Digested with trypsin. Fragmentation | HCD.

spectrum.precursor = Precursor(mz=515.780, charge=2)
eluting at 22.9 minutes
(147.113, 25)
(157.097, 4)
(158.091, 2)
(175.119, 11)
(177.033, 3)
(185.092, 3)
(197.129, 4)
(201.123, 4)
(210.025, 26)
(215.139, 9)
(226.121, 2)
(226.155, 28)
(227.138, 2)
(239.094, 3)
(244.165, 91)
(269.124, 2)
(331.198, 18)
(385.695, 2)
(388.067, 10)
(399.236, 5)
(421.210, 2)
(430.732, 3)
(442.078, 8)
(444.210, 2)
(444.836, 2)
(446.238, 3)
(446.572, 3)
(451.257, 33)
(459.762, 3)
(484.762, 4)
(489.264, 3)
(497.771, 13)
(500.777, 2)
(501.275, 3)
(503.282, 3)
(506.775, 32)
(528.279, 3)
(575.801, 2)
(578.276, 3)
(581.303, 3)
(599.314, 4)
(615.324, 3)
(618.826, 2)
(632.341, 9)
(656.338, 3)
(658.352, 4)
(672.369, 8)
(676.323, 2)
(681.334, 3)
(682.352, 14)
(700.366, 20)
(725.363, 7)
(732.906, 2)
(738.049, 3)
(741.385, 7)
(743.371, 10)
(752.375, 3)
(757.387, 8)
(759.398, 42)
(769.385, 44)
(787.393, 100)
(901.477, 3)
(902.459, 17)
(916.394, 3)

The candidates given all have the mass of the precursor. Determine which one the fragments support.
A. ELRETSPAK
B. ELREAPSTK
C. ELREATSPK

C fits best. b and y ions with a match: 5 for A, 6 for B and 10 for C.

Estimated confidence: 99%
Peak annotations: 787.393 = b7, 244.165 = y2, 769.385 = b7-H2O, 759.398 = a7, 451.257 = y8 2+, 506.775 = precursor-H2O 2+, 226.155 = y2-H2O, 147.113 = y1, 700.366 = b6, 331.198 = y3, 682.352 = b6-H2O, 215.139 = a2, 672.369 = a6, 399.236 = b3, 599.314 = b5, 157.097 = int SP-CO, 503.282 = y5, 528.279 = b4, 185.092 = int SP, 581.303 = b5-H2O, 227.138 = y2-NH3